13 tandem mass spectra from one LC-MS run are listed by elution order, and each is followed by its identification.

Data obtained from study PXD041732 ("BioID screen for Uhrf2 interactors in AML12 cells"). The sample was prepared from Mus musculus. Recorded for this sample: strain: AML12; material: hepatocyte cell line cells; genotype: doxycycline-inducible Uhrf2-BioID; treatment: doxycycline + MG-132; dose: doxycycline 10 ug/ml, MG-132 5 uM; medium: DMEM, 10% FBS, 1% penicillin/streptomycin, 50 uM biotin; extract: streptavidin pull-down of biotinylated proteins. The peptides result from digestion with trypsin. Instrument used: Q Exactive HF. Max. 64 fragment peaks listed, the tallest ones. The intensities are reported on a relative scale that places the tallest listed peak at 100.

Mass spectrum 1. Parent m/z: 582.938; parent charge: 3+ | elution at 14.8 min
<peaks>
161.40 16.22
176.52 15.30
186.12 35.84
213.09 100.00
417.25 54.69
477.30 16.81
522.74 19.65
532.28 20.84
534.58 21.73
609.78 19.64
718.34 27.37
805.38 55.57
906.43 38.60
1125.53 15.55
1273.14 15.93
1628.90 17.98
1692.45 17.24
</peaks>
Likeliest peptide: GKDQTSSHTSADDKNR [fairly confident]
Identified fragments:
186.12,b(2)
417.25,y(3)
532.28,y(4)
718.34,y(6)
805.38,y(7)
906.43,y(8)

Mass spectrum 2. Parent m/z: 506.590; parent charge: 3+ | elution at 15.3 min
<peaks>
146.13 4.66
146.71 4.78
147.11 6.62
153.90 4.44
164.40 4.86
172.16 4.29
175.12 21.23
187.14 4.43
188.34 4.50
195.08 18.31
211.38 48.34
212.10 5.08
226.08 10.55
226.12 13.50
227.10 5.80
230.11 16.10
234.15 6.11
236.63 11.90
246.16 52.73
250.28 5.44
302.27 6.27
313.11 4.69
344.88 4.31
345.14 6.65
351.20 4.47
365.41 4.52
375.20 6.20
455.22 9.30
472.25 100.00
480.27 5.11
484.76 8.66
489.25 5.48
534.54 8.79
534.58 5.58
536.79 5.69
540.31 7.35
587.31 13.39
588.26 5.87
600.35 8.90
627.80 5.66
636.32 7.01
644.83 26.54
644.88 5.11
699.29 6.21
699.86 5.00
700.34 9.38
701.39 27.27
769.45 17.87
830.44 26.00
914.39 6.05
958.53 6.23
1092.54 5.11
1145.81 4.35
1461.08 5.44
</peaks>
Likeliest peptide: TQDTNKETKPEAR [confident]
Identified fragments:
175.12,y(1)
212.10,b(2)-H2O
227.10,int PE
230.11,b(2)
236.63,y(4)²⁺
246.16,y(2)
345.14,b(3)
351.20,y(6)²⁺
375.20,y(3)
455.22,y(4)-NH3
472.25,y(4)
536.79,y(9)²⁺
587.31,y(10)²⁺
600.35,y(5)
627.80,b(11)-H2O²⁺
636.32,y(11)-NH3²⁺
644.83,y(11)²⁺
699.86,y(12)-H2O²⁺
700.34,y(12)-NH3²⁺
701.39,y(6)
830.44,y(7)
958.53,y(8)

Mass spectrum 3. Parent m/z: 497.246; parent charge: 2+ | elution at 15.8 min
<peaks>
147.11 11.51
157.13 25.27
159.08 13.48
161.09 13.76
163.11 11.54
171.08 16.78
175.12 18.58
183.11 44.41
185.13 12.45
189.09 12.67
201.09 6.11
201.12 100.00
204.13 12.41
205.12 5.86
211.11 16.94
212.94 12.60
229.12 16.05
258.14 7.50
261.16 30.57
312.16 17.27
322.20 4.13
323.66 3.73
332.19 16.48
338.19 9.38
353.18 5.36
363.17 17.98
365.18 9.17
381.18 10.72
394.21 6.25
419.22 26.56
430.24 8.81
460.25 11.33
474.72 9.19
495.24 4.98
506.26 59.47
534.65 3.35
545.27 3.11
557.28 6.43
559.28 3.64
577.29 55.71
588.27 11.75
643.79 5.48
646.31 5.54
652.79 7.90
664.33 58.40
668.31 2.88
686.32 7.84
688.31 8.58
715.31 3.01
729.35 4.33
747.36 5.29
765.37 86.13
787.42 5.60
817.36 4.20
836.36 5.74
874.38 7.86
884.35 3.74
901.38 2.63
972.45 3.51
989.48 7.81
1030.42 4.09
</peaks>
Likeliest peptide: EVTSASSAGGK [confident]
Identified fragments:
147.11,y(1)
159.08,int SA
161.09,int TS-CO
171.08,int TS-H2O
189.09,int TS
201.12,a(2)
204.13,y(2)
211.11,b(2)-H2O
229.12,b(2)
261.16,y(3)
312.16,b(3)-H2O
323.66,y(8)-H2O²⁺
332.19,y(4)
419.22,y(5)
506.26,y(6)
559.28,y(7)-H2O
577.29,y(7)
646.31,y(8)-H2O
664.33,y(8)
747.36,y(9)-H2O
765.37,y(9)

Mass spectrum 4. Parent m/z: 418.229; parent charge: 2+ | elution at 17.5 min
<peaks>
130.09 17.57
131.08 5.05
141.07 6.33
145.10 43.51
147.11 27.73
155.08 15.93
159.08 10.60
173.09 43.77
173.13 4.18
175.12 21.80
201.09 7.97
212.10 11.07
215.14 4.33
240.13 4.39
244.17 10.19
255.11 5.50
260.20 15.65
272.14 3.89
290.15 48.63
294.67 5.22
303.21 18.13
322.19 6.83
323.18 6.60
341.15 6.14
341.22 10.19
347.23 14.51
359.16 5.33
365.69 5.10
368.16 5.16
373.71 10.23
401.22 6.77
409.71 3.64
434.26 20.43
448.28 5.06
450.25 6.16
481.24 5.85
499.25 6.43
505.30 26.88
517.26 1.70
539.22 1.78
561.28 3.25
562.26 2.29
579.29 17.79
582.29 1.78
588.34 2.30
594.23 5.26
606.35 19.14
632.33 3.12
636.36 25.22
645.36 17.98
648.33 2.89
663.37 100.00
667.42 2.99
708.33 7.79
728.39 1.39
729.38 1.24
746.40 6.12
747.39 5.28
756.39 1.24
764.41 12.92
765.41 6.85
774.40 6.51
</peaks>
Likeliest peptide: ATGTASSLK [confident]
Identified fragments:
130.09,y(1)-NH3
131.08,int TG-CO
141.07,int TG-H2O
145.10,a(2)
147.11,y(1)
155.08,b(2)-H2O
159.08,int TG
173.09,b(2)
212.10,b(3)-H2O
260.20,y(2)
294.67,y(6)-H2O²⁺
323.18,y(7)-H2O²⁺
347.23,y(3)
373.71,y(8)-H2O²⁺
409.71,prec-NH3²⁺
434.26,y(4)
505.30,y(5)
588.34,y(6)-H2O
606.35,y(6)
645.36,y(7)-H2O
663.37,y(7)
746.40,y(8)-H2O
747.39,y(8)-NH3
764.41,y(8)

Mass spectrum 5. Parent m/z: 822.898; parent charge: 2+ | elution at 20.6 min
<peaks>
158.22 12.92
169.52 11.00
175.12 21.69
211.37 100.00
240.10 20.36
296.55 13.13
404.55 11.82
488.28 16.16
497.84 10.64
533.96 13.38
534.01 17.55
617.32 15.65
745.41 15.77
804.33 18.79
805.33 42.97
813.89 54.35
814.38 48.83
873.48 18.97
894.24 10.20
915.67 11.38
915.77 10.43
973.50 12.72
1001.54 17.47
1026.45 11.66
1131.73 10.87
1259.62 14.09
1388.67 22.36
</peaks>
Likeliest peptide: QQEEEQQKEELAR [confident]
Identified fragments:
175.12,y(1)
240.10,b(2)-NH3
488.28,y(4)
617.32,y(5)
745.41,y(6)
813.89,prec-H2O²⁺
814.38,prec-NH3²⁺
873.48,y(7)
1001.54,y(8)
1259.62,y(10)
1388.67,y(11)

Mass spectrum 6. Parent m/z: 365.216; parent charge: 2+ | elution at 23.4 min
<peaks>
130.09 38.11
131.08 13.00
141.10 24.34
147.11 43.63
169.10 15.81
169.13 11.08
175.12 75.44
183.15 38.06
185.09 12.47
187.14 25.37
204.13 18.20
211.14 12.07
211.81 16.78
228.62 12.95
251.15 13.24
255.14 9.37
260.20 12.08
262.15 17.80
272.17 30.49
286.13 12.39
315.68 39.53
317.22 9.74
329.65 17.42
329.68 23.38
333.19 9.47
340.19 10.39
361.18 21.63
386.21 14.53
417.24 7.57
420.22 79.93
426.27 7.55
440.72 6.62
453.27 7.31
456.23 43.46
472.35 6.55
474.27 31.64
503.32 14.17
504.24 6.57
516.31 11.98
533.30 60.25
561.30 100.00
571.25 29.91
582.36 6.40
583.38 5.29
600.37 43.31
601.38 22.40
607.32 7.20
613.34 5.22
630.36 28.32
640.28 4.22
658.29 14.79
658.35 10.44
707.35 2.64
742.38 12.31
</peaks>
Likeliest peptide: VPLSASR [confident]
Identified fragments:
169.13,a(2)
175.12,y(1)
262.15,y(2)
315.68,y(6)²⁺
333.19,y(3)
420.22,y(4)
533.30,y(5)
630.36,y(6)
Probable second peptide in the scan: VIHEQVNPR/3 at m/z 364.54, with y(2) 272.17, y(3) 386.21, b(5) 607.32, y(5) 613.34, y(6) 742.38

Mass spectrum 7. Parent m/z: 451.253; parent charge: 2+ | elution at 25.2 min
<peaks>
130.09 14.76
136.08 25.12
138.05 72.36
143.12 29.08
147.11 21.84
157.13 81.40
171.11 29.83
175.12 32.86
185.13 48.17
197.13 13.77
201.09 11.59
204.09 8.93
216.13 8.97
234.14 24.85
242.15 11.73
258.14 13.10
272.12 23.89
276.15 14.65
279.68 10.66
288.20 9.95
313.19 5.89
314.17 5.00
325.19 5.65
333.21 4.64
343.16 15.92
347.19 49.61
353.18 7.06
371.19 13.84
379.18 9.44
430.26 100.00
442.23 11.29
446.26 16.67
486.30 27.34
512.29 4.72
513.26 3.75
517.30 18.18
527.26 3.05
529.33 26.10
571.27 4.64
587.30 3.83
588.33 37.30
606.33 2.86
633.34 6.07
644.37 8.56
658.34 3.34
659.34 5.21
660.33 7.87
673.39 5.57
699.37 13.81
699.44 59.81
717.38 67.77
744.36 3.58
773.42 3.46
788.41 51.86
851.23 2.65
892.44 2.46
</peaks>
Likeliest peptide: LAEAAVAEK [confident]
Identified fragments:
130.09,y(1)-NH3
143.12,int AV-CO
147.11,y(1)
157.13,a(2)
171.11,int AV
185.13,b(2)
201.09,int AE
242.15,int AAV
258.14,y(2)-H2O
272.12,int AEA
276.15,y(2)
313.19,int AAVA
314.17,b(3)
343.16,int AEAA
347.19,y(3)
371.19,int EAAV
446.26,y(4)
517.30,y(5)
588.33,y(6)
699.37,y(7)-H2O
717.38,y(7)
788.41,y(8)

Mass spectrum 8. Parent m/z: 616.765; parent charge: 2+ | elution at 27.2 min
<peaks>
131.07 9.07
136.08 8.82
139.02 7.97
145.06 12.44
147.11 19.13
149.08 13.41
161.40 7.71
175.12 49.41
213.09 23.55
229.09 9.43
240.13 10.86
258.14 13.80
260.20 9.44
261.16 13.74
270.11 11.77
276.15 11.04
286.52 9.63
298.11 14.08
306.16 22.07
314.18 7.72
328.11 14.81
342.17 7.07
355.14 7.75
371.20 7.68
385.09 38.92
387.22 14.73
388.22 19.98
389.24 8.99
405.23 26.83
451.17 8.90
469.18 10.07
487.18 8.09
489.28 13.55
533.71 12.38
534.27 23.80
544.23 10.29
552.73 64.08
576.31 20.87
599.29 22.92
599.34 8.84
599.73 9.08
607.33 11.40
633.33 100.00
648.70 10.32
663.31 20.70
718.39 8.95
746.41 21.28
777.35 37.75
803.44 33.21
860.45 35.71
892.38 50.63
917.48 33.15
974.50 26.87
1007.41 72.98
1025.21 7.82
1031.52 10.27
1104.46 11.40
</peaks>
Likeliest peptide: AGPDDNEEVMR [confident]
Identified fragments:
175.12,y(1)
270.11,int GPD
306.16,y(2)
328.11,int PDD
387.22,y(3)-H2O
405.23,y(3)
534.27,y(4)
552.73,y(9)²⁺
663.31,y(5)
777.35,y(6)
892.38,y(7)
1007.41,y(8)
1104.46,y(9)

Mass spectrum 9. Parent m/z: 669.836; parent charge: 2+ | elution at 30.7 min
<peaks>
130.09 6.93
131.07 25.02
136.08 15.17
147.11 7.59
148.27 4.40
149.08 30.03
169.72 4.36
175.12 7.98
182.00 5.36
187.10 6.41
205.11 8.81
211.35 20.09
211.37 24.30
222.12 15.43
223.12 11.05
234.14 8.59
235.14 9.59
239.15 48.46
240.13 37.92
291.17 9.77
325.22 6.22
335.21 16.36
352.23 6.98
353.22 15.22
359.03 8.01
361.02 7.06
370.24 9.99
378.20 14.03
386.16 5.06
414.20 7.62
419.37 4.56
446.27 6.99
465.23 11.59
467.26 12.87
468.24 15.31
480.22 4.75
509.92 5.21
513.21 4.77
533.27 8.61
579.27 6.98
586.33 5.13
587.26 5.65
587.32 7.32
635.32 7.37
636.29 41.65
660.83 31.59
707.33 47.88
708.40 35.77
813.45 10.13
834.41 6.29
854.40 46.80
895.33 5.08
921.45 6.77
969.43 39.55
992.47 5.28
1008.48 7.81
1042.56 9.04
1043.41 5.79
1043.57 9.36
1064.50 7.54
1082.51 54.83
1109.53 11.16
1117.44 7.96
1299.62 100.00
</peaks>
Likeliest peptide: QKLDFAGNSSGSK [confident]
Identified fragments:
130.09,y(1)-NH3
147.11,y(1)
234.14,y(2)
239.15,b(2)-H2O
240.13,b(2)-NH3
291.17,y(3)
352.23,b(3)-H2O
353.22,b(3)-NH3
370.24,b(3)
378.20,y(4)
465.23,y(5)
467.26,b(4)-H2O
468.24,b(4)-NH3
579.27,y(6)
636.29,y(7)
660.83,prec-H2O²⁺
707.33,y(8)
854.40,y(9)
969.43,y(10)
1064.50,y(11)-H2O
1082.51,y(11)

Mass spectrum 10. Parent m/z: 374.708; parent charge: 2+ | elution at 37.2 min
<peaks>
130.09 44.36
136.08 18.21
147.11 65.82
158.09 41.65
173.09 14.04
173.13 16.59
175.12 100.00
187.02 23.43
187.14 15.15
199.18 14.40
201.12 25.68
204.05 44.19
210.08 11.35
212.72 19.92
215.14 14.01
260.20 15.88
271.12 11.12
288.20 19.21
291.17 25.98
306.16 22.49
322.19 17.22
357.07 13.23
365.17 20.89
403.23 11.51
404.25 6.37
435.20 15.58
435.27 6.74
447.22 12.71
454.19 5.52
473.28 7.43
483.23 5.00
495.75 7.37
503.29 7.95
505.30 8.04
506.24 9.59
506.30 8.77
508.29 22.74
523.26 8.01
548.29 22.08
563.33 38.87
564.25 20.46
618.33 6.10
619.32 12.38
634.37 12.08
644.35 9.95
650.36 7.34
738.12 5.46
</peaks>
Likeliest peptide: NAGAIFR [confident]
Identified fragments:
158.09,a(2)
175.12,y(1)
322.19,y(2)
435.27,y(3)
506.30,y(4)
563.33,y(5)
634.37,y(6)

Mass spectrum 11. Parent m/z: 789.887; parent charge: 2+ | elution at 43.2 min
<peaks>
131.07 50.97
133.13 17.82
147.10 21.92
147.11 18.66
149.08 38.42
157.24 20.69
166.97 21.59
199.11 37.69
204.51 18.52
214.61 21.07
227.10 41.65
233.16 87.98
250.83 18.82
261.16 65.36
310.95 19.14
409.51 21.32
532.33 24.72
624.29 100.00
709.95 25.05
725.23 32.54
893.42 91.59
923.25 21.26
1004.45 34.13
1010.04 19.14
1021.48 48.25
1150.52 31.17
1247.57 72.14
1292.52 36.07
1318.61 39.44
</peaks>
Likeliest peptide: FIAPEQGGESVESTK [fairly confident]
Identified fragments:
147.11,y(1)
199.11,int PE-CO
227.10,int PE
233.16,a(2)
261.16,b(2)
624.29,y(12)²⁺
893.42,y(9)
1004.45,y(10)-NH3
1021.48,y(10)
1150.52,y(11)
1247.57,y(12)
1318.61,y(13)

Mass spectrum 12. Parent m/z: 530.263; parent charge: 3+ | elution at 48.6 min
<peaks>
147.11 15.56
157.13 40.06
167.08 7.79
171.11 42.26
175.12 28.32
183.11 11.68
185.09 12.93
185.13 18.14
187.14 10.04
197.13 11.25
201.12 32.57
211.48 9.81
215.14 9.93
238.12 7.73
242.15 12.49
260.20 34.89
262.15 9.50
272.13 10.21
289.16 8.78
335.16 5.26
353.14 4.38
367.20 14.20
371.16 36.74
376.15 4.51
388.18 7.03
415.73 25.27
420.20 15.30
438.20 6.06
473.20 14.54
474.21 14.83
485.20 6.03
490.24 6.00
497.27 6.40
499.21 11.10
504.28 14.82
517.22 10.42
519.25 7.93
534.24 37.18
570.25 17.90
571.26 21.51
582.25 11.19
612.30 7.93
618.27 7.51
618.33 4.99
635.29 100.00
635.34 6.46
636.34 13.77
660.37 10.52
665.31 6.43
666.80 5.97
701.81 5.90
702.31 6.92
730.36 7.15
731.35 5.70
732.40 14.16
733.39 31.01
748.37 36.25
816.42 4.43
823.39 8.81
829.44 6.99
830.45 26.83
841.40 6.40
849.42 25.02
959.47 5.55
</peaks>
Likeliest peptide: IGAPSADQTLTNMNR [confident]
Identified fragments:
171.11,b(2)
175.12,y(1)
242.15,b(3)
272.13,y(2)-NH3
289.16,y(2)
371.16,int PSAD
420.20,y(3)
497.27,b(6)
499.21,int PSADQ
517.22,y(4)-NH3
534.24,y(4)
612.30,b(7)
618.27,y(5)-NH3
635.29,y(5)
665.31,y(12)-H2O²⁺
730.36,y(6)-H2O
731.35,y(6)-NH3
748.37,y(6)
823.39,b(9)-H2O
841.40,b(9)
849.42,y(7)
959.47,y(8)-H2O

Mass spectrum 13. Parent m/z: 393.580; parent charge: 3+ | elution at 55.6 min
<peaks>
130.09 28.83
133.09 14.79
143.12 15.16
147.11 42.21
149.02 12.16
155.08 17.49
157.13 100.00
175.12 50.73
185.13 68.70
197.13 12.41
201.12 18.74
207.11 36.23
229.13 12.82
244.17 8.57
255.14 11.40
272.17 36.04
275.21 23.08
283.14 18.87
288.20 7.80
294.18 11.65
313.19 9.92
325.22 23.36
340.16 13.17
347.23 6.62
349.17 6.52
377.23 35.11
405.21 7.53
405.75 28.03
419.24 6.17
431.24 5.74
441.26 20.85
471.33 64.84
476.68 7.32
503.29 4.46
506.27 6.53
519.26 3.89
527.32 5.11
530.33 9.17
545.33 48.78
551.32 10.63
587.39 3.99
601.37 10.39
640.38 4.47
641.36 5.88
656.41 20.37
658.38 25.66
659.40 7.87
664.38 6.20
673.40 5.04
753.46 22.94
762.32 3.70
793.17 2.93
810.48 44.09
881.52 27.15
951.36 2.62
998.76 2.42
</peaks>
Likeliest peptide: LALAGPGQPVKK [confident]
Identified fragments:
130.09,y(1)-NH3
147.11,y(1)
155.08,int GP
157.13,a(2)
185.13,b(2)
197.13,int PV
275.21,y(2)
283.14,int PGQ
313.19,int ALAG
325.22,int PVK
340.16,int GPGQ
377.23,y(7)²⁺
405.75,y(8)²⁺
441.26,y(9)²⁺
471.33,y(4)
656.41,y(6)
753.46,y(7)
810.48,y(8)
881.52,y(9)